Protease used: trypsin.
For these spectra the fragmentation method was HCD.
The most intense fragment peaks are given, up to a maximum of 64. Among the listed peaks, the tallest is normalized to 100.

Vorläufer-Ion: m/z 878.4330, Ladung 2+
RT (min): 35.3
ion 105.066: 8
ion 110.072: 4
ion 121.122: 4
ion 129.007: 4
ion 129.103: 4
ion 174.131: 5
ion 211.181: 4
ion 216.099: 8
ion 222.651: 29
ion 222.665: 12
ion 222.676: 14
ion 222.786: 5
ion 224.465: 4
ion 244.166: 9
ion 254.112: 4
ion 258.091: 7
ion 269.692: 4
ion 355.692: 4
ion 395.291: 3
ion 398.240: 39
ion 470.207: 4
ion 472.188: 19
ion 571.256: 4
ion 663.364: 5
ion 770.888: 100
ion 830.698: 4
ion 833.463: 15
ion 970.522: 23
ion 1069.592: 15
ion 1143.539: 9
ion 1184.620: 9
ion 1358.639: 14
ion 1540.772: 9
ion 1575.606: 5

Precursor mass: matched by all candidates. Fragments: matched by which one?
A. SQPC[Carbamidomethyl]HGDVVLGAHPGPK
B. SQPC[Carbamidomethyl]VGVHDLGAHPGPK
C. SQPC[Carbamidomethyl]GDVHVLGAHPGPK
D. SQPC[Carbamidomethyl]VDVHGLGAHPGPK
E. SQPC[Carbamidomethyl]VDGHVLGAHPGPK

Which one? D, SQPC[Carbamidomethyl]VDVHGLGAHPGPK. b and y ions matched: 7 for A, 8 for B, 7 for C, 11 for D and 9 for E.

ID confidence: 99%
Assigned peaks: 110.072 = H immonium, 129.103 = y1-H2O, 216.099 = b2, 244.166 = y2, 258.091 = int(PC[Carbamidomethyl]), 398.240 = y4, 472.188 = int(PC[Carbamidomethyl]VD), 571.256 = int(PC[Carbamidomethyl]VDV), 663.364 = y7, 770.888 = y15++, 833.463 = y9, 970.522 = y10, 1069.592 = y11, 1184.620 = y12, 1358.639 = b13, 1540.772 = y15